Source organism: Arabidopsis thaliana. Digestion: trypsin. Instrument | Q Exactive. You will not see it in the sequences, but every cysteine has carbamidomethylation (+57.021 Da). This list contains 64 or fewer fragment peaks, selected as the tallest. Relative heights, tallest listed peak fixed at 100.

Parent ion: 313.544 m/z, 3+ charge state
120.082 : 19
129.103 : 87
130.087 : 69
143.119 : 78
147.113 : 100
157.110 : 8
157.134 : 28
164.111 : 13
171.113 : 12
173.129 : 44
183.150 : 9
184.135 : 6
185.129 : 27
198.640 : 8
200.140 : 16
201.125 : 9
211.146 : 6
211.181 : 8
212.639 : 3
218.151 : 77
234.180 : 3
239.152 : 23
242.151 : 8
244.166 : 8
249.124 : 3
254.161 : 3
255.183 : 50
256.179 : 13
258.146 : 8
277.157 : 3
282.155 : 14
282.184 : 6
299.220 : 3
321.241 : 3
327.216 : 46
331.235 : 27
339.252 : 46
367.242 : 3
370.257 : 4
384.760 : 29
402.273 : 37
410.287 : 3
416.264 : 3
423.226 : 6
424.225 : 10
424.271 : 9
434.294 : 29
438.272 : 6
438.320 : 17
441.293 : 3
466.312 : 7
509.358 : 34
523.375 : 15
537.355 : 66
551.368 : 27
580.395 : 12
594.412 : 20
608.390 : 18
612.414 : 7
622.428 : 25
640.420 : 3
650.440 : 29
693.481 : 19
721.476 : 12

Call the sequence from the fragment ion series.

The neutral mass of the precursor (m/z 313.544, 3+) is 937.610 Da.

y series (read from the C-terminus; start 19.018, water plus a proton):
y1 147.113: +128.095 = K
y2 218.151: +71.038 = A
y3 331.235: +113.084 = L/I
y4 402.273: +71.038 = A
y6 612.414: +210.141 = a gap, perhaps L/I + P
Spacing between the final y ion and MH+: 326.20 = an unresolved gap

Reading the b ions from the N-terminus, with a proton (1.007) as the start:
b2 171.113: +170.106 = a gap, perhaps A + V, or G + L/I
b3 327.216: +156.103 = R
b4 424.271: +97.055 = P
b5 537.355: +113.084 = L/I
b6 608.390: +71.035 = A
b7 721.476: +113.086 = L/I
Subtracting water and the last b ion from MH+: 199.13 = a gap, perhaps A + K

These singly charged ions give only part of the sequence: [170.106 Da]RPLALAK. L = Leu or Ile.

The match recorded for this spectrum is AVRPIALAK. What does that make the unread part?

170.106: AV, 170.106 by calculation
The peptide's calculated mass is 937.607 Da.

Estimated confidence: 0.99
Annotated peaks:
129.103	y1-H2O
130.087	y1-NH3
143.119	a2
147.113	y1
157.134	internal IA-CO
164.111	b3 2+
171.113	b2
183.150	internal PI-CO
185.129	internal IA
200.140	y2-H2O
201.125	y2-NH3
211.146	internal PI
212.639	b4 2+
218.151	y2
254.161	internal RP
256.179	internal VR
282.184	internal PIA
299.220	a3
327.216	b3
331.235	y3
384.760	y7 2+
402.273	y4
424.271	b4
434.294	y8 2+
509.358	a5
537.355	b5
580.395	a6
608.390	b6
612.414	y6
693.481	a7
721.476	b7